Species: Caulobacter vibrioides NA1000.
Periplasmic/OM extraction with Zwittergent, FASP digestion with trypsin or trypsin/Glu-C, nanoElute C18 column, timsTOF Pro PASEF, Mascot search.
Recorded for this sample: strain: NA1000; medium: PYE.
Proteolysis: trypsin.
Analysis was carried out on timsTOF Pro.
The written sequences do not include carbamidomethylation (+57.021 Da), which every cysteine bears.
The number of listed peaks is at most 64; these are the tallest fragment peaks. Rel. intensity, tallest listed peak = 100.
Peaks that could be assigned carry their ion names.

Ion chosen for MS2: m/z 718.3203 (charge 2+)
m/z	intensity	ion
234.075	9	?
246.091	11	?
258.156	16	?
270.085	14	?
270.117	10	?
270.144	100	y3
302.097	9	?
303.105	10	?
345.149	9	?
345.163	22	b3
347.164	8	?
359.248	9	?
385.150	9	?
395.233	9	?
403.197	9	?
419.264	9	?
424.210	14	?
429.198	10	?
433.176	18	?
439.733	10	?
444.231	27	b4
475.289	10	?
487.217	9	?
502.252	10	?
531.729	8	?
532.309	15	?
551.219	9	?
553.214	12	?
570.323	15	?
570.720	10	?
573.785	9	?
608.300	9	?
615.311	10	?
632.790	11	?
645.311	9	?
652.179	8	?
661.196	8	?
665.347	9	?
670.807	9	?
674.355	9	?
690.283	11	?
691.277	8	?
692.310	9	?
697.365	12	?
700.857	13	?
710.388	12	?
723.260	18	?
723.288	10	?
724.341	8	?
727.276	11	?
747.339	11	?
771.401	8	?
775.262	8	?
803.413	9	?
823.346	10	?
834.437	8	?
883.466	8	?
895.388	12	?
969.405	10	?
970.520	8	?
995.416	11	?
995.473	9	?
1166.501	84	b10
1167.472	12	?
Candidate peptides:
1) CALVYGQMNEPPG 30%